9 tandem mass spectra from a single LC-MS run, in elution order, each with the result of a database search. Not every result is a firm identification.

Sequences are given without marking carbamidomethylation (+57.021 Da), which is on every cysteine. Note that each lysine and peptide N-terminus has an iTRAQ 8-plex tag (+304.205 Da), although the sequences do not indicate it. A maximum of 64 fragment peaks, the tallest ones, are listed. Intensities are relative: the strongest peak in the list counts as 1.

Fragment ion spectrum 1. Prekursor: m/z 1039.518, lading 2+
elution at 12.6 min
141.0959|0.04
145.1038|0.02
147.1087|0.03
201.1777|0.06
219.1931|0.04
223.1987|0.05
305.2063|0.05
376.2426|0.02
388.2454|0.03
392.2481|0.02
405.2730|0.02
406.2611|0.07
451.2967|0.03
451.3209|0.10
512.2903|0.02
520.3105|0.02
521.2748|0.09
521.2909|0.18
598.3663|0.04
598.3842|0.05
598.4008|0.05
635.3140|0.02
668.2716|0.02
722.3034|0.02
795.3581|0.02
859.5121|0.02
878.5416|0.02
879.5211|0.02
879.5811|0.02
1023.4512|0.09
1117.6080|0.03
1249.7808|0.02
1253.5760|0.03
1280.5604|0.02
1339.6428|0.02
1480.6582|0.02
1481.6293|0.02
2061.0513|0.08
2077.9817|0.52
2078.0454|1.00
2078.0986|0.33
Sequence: TN[+0.9840]GGCNNPCTVFK
Estimated confidence: high, 98%
Other possibilities: none
Modifications: deamidation on N2 | Precursor neutral mass: 2077.021 Da | Stretches of unproven order: G3-C5, P8-V11
Marked peaks:
b1	406.2611
y1	451.3209
b2	521.2909
y2	598.3842
b5	795.3581
b7	1023.4512
b11	1480.6582
precursor	2078.0454

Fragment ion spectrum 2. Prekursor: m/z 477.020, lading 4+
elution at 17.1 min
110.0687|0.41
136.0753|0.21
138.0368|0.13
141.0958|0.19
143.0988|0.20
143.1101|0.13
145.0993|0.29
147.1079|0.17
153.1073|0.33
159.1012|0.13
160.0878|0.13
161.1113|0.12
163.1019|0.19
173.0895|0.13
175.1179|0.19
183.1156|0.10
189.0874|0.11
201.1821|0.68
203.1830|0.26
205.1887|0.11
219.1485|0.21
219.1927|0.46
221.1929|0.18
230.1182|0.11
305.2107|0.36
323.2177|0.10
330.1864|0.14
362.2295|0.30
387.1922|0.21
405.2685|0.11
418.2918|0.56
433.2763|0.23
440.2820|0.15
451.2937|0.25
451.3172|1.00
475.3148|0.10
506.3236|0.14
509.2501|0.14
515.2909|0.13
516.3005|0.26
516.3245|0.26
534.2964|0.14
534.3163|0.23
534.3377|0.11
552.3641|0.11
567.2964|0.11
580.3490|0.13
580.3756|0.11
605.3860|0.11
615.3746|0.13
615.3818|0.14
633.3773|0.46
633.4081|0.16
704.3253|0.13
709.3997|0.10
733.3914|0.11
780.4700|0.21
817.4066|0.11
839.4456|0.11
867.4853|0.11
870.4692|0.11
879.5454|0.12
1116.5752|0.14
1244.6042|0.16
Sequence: GATVFVTAGSEEK selected as M+1
Estimated confidence: high, 99%
Other possibilities: none
Modifications: only the fixed ones | From protein: Enoyl reductase (ER) domain-containing protein (Ahy_A10g051034, A0A445BBA7) | Precursor neutral mass: 1904.051 Da (M+1 peak) | Stretches of unproven order: V6-S10
Marked peaks:
cleaved tag	305.2107
b1	362.2295
a2	405.2685
b2	433.2763
y1	451.3172
a3	506.3236
b3-H2O	516.3005
b3	534.3163
a4	605.3860
b4-H2O	615.3746
b4	633.3773
y3	709.3997
b5	780.4700

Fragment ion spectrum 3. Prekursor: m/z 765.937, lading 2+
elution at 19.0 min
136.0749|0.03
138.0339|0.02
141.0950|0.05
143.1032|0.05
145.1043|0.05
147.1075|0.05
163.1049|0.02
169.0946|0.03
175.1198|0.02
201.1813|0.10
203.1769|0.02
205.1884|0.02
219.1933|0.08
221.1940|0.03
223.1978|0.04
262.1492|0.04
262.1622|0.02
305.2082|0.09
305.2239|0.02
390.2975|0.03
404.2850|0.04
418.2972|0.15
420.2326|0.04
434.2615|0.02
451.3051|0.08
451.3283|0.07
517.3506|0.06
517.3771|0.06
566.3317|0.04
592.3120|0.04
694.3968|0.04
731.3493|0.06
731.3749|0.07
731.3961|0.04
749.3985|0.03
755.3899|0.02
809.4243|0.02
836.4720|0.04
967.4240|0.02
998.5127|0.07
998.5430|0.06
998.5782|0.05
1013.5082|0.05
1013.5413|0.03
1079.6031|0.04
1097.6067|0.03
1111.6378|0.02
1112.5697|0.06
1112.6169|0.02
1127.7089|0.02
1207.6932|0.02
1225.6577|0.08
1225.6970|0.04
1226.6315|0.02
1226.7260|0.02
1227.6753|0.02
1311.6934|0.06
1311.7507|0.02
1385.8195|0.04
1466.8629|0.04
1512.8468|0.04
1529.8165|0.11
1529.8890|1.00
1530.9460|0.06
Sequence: IVGFDQDK selected as M+1
Estimated confidence: medium, 65%
Other possibilities: none
Precursor neutral mass: 1529.859 Da (M+1 peak)
Marked peaks:
cleaved tag	305.2082
a1	390.2975
b1	418.2972
y2	566.3317
y3	694.3968
y4	809.4243
b5	836.4720
y6	1013.5082
y7	1112.5697

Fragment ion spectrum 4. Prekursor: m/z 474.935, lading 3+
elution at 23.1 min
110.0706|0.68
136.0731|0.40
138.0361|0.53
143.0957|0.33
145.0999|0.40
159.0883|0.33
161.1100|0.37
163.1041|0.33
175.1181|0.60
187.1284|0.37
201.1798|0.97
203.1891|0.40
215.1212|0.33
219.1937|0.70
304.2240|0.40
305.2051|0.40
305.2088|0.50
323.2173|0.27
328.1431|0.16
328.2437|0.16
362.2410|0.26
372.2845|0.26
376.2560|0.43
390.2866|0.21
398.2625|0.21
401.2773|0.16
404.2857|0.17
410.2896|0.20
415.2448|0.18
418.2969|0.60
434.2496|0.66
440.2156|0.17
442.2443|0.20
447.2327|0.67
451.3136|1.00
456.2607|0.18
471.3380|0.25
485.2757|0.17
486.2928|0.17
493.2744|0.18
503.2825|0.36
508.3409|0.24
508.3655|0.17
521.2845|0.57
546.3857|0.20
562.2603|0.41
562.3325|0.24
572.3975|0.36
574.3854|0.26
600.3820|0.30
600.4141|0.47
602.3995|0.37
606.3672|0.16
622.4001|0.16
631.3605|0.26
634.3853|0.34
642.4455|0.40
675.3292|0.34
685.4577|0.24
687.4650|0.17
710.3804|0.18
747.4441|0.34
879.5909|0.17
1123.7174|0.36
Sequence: ESLLIDASNR selected as M+1
Estimated confidence: high, 99%
Other possibilities: none
Modifications: only the fixed ones | Precursor neutral mass: 1421.783 Da (M+1 peak) | Stretches of unproven order: A7-N9
Marked peaks:
y1	175.1181
cleaved tag	305.2088
b1	434.2496
y8-H2O++	442.2443
y4	447.2327
b2-H2O	503.2825
b2	521.2845
y5	562.2603
a3	606.3672
y6	675.3292
b4	747.4441

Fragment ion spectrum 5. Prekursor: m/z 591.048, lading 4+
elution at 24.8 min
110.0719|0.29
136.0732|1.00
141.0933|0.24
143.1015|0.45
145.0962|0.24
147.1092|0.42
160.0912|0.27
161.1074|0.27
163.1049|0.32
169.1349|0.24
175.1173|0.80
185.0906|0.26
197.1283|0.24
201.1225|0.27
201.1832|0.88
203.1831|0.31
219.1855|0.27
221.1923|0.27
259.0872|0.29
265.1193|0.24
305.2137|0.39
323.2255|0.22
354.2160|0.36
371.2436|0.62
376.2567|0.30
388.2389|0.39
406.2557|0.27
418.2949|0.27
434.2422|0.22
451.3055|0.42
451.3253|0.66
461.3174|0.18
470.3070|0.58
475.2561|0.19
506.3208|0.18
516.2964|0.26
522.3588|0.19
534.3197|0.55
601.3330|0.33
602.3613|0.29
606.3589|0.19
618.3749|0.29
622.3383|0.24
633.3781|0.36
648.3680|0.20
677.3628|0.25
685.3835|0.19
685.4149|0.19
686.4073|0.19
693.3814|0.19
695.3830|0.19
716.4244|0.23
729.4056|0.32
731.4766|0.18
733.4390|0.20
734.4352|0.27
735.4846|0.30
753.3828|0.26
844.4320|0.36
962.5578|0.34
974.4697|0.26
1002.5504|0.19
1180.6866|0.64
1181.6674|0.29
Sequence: TQVTVEYYNDN[+0.9840]GAMVPVR
Estimated confidence: high, 98%
Other possibilities: none
Modifications: deamidation on N11 | Precursor neutral mass: 2360.163 Da | Stretches of unproven order: V5-E6, Y7-D10, G12-M14, P16-V17
Marked peaks:
Imm-Y	136.0732
y1	175.1173
cleaved tag	305.2137
y3-NH3	354.2160
y3	371.2436
b1	406.2557
y4	470.3070
a2	506.3208
b2	534.3197
b3	633.3781
b4-H2O	716.4244
y7	729.4056
b4	734.4352
y8	844.4320
b6	962.5578

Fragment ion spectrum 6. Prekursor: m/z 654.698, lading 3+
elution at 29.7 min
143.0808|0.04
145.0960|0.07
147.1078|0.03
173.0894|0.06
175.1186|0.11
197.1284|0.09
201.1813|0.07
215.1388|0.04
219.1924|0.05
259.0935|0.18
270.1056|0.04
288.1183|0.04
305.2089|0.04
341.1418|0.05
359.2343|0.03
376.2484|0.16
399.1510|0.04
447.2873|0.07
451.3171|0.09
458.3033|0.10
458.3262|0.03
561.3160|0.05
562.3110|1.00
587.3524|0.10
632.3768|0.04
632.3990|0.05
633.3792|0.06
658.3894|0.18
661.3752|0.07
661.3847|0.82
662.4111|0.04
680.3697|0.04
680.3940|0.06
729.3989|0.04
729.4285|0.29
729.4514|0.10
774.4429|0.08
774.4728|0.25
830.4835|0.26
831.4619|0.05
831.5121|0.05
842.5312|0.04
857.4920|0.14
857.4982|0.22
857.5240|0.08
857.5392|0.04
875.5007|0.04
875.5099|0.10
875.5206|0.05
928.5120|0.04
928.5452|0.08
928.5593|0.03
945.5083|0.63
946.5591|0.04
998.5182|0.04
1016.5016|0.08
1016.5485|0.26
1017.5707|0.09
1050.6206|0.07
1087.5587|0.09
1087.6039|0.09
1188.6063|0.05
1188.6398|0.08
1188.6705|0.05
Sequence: AADVITAAN[+0.9840]TAAEVALR
Estimated confidence: high, 98%
Other possibilities: none
Modifications: deamidation on N9 | Precursor neutral mass: 1961.072 Da | Stretches of unproven order: A15-L16
Marked peaks:
int AA	143.0808
y1	175.1186
int IT-H2O	197.1284
int IT	215.1388
int AN[+0.9840]T	288.1183
y3	359.2343
b1	376.2484
b2	447.2873
y4	458.3033
b3	562.3110
y5	587.3524
y6	658.3894
b4	661.3847
y7	729.4285
b5	774.4728
y8	830.4835
b6-H2O	857.4982
b6	875.5099
b7-H2O	928.5452
y9	945.5083
b7	946.5591
y10-H2O	998.5182
y10	1016.5485
b8	1017.5707
y11	1087.5587
y12	1188.6063

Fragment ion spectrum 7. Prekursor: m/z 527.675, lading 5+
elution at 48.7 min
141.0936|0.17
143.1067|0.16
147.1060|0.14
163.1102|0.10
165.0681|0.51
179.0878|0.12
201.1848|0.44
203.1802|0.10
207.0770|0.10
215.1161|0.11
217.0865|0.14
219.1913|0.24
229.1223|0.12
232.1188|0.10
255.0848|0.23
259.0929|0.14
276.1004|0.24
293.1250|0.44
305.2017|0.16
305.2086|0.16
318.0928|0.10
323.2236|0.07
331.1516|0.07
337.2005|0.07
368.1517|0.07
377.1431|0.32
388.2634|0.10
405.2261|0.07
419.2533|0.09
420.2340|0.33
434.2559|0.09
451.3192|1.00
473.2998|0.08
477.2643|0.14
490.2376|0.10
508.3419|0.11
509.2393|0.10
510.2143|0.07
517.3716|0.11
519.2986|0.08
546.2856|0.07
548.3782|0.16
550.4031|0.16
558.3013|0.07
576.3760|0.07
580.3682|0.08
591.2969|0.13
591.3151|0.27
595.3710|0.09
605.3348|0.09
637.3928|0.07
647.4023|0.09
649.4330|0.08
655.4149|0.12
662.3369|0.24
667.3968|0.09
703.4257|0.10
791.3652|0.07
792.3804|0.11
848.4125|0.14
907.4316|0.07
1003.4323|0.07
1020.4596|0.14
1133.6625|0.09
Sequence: DGNAEGN[+0.9840]GFLLLDSDFNVK
Estimated confidence: medium, 80%
Other possibilities: none
Precursor neutral mass: 2633.339 Da
Marked peaks:
int DSD	318.0928
b1	420.2340
y1	451.3192
b2	477.2643
b3	591.2969
y3-NH3	647.4023
b4	662.3369
b6	848.4125
b8-NH3	1003.4323
b8	1020.4596

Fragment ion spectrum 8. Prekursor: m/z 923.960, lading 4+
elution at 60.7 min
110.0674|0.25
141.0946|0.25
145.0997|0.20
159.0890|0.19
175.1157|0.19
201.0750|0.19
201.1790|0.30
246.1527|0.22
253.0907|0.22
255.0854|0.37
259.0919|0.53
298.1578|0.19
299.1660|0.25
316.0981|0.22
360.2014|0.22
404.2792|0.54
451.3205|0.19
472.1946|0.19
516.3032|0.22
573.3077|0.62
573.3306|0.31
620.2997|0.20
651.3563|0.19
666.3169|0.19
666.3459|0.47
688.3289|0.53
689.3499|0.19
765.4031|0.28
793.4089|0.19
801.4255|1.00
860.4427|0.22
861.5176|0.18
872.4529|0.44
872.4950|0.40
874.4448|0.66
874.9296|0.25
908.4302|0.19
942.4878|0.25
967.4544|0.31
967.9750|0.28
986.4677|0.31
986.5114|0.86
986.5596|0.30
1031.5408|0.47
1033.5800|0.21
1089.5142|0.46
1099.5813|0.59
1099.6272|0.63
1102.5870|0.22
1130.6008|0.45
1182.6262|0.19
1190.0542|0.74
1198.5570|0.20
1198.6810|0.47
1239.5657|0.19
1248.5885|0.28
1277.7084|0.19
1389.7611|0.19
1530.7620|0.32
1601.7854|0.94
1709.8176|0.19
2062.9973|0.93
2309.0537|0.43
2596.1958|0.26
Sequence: VGPETENVFHDAFWEN[+0.9840]MSVVINALDNVNAR
Estimated confidence: very low, 30%
Other possibilities: none
Precursor neutral mass: 3691.811 Da
Marked peaks:
Imm-W	159.0890
y1	175.1157
y2	246.1527
y3	360.2014
b1	404.2792
y5	573.3077
y6	688.3289
y7	801.4255
y8	872.4529
b13++	874.4448
b14++	967.4544
y9	986.5114
b7	1031.5408
b16++	1089.5142
y10	1099.5813
b8	1130.6008
b18-NH3++	1190.0542
b18++	1198.5570
b19-NH3++	1239.5657
b15	2062.9973
b17	2309.0537

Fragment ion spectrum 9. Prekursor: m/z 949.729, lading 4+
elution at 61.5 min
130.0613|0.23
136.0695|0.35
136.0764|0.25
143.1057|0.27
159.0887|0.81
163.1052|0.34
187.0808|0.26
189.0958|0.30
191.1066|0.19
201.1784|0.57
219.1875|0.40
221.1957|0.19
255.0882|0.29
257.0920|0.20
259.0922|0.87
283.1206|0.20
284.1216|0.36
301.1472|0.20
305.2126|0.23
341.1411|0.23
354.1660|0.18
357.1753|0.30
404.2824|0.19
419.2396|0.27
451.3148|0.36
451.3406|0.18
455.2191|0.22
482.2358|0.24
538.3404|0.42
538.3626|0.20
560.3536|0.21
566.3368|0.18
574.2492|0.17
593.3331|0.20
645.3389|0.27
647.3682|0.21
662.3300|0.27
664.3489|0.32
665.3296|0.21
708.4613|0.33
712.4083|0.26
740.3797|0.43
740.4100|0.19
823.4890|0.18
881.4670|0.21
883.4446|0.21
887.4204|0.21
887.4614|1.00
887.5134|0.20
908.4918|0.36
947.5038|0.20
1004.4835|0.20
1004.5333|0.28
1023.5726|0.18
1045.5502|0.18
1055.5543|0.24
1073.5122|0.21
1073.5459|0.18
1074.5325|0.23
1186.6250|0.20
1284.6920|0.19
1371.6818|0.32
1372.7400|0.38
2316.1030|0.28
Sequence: GSSGFFWLNAAEMQIDVLGSGWDAEN[+0.9840]GISK
Estimated confidence: fairly high, 90%
Other possibilities: none
Modifications: deamidation on N26 | Precursor neutral mass: 3794.887 Da | Stretches of unproven order: G1-F5, N9-A10, A11-D23, A24-E25, G27-I28
Marked peaks:
cleaved tag	305.2126
y1	451.3148
y2	538.3404
y4	708.4613
b5	740.3797
y5	823.4890
b6	887.4614
y7	1023.5726
a7	1045.5502
b7	1073.5459
b8	1186.6250
b10	1371.6818

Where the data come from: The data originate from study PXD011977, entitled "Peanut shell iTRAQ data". The sample derives from Arachis hypogaea. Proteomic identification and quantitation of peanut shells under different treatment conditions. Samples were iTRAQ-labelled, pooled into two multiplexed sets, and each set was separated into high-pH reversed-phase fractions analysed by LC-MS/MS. Experimental condition: run type: fraction series; material: shell; extract: high-pH reversed-phase peptide fraction; itraq channels: mixed treatment conditions. Digestion of the proteins employed trypsin. MS/MS acquired on TripleTOF 5600.